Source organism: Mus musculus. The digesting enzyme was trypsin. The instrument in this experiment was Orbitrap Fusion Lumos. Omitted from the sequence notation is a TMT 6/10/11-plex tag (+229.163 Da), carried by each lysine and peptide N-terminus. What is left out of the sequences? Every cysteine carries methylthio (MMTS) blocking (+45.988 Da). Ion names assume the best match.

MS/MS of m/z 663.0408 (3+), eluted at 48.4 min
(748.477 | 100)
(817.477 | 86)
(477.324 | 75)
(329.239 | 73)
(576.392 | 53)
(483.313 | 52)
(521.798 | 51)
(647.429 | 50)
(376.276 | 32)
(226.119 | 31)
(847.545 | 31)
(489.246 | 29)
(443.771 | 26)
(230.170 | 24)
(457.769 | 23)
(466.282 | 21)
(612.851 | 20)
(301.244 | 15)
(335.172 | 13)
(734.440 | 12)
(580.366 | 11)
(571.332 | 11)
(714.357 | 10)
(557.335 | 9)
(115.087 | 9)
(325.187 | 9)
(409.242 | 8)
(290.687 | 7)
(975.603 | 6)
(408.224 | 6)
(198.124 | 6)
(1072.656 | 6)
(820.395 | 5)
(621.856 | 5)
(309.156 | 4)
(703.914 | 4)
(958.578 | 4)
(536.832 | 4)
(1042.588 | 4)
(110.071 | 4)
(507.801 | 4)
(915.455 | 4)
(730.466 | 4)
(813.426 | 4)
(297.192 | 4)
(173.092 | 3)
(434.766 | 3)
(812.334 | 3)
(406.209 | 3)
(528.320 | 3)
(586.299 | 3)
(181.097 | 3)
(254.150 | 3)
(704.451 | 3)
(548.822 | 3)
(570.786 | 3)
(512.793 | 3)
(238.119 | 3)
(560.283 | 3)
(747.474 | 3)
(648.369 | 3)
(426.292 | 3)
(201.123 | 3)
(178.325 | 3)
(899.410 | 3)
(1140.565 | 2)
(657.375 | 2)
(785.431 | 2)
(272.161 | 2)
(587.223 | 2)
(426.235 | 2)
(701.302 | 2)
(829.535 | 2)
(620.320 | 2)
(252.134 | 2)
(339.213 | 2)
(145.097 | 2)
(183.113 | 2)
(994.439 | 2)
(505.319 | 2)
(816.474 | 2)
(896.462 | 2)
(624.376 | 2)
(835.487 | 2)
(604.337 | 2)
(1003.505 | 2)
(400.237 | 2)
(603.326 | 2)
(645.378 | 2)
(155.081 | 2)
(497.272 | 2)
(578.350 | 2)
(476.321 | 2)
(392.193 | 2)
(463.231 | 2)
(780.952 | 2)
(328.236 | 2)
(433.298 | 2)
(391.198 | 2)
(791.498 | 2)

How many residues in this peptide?
15 residues long.

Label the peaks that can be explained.
* 376.276 = y1 +K
* 477.324 = y2 +T
* 576.392 = y3 +V
* 647.429 = y4 +A
* 748.477 = y5 +T
* 847.545 = y6 +V
* 975.603 = y7 +Q
* 1072.656 = y8 +P
* 536.832 = y8++
* 329.239 = b1 +V
* 426.292 = b2 +P
* 483.313 = b3 +G
* 580.366 = b4 +P
* 734.440 = b6 +PG
* 915.455 = b7 +T[Phospho]
* 1140.565 = b9 +PQ
* 730.466 = y5-H2O
* 829.535 = y6-H2O
* 958.578 = y7-NH3
* 528.320 = y8-NH3++
* 578.350 = y9-H3PO4++
* 703.914 = y12-H3PO4++
* 780.952 = y14-H3PO4++
* 817.477 = b7-H3PO4
* 1042.588 = b9-H3PO4
* 301.244 = a1
* 145.097 = int TA-CO
* 155.081 = int PG
* 173.092 = int TA
* 183.113 = int VT-H2O
* 198.124 = int PQ-CO
* 201.123 = int VT
* 226.119 = int PQ
* 252.134 = int PGP
* 254.150 = int VTA-H2O
* 272.161 = int VTA
* 309.156 = int GPPG
* 325.187 = int PQV
* 406.209 = int PGPPG
* 426.235 = int PQVT
* 497.272 = int PQVTA
* 587.223 = int PGPPGT[Phospho]
* 230.170 = cleaved tag

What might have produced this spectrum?
1) VPGPPGT[Phospho]PQVTAVTK (prob. 99%)

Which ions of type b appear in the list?
b1, b2, b3, b4, b6, b7 and b9.

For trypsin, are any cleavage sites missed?
No site was missed.